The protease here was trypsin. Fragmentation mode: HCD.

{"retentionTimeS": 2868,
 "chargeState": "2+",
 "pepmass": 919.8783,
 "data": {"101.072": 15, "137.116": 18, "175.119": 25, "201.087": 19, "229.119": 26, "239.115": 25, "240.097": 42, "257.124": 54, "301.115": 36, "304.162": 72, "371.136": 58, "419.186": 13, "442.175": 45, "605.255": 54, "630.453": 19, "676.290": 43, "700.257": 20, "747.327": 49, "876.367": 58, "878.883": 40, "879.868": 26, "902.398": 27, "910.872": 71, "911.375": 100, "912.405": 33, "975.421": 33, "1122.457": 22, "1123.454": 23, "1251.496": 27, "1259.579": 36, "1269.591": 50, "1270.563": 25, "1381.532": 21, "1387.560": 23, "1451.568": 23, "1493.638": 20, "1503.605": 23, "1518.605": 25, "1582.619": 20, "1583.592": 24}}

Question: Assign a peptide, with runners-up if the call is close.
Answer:
1. QQMAEEM[+15.9949]VEAAGEDER, 0.99

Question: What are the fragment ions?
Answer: y1 175.119, y2 304.162, y3 419.186, y5 605.255, y6 676.290, y7 747.327, y8 876.367, y9 975.421, y10 1122.457, y11 1251.496, y13 1451.568, y14 1582.619, b2 257.124, b2-H2O 239.115, b2-NH3 240.097, b3-NH3 371.136, b4-NH3 442.175, b6-NH3 700.257, a1 101.072, p-H2O²⁺ 910.872, p-NH3²⁺ 911.375, internal-AE 201.087, internal-VE 229.119, y10 13C 1123.454

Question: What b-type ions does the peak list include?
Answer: b2.

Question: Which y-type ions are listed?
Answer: y1, y2, y3, y5, y6, y7, y8, y9, y10, y11, y13 and y14.